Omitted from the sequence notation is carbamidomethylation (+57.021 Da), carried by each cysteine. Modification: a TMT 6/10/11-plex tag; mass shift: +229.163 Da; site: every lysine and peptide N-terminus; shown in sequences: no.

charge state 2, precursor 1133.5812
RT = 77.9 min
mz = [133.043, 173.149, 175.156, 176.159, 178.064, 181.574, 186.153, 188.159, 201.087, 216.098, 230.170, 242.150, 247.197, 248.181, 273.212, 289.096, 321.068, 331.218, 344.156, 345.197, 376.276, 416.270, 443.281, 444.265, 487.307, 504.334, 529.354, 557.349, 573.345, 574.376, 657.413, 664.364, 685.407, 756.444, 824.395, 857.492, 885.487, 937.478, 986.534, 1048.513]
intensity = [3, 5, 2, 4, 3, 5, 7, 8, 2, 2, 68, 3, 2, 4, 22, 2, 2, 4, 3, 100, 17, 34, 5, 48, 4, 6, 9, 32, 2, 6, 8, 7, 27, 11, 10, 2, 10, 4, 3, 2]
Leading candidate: DVLQAETSQQLCCQK
Conf.: 99%
Competing matches: none in contention
Modified residues: only the fixed ones; Share of listed intensity explained: 84%; Bonds covered: 12 of 14; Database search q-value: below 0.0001; Taxon: Mus musculus; Observed mass: 2265.148 Da
Labelled peaks:
ion	m/z
y1	376.276
y2	504.334
y3	664.364
y4	824.395
y5	937.478
b1	345.197
b2	444.265
b3	557.349
b4	685.407
b5	756.444
b6	885.487
b7	986.534
y2-NH3	487.307
y6-NH3	1048.513
a2	416.270
a3	529.354
a4	657.413
a6	857.492
internal AE	201.087
internal SQ	216.098
internal LQ	242.150
internal CQ	289.096
internal CC	321.068
internal SQQ	344.156
imm. C(cam)	133.043
cleaved tag	230.170

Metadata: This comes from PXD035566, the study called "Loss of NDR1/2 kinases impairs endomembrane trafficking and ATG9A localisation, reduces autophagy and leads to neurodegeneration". Sample source (organism): Mus musculus. Enzymatic digestion was performed using trypsin. Spectra were acquired by HCD fragmentation; the instrument was Orbitrap Eclipse.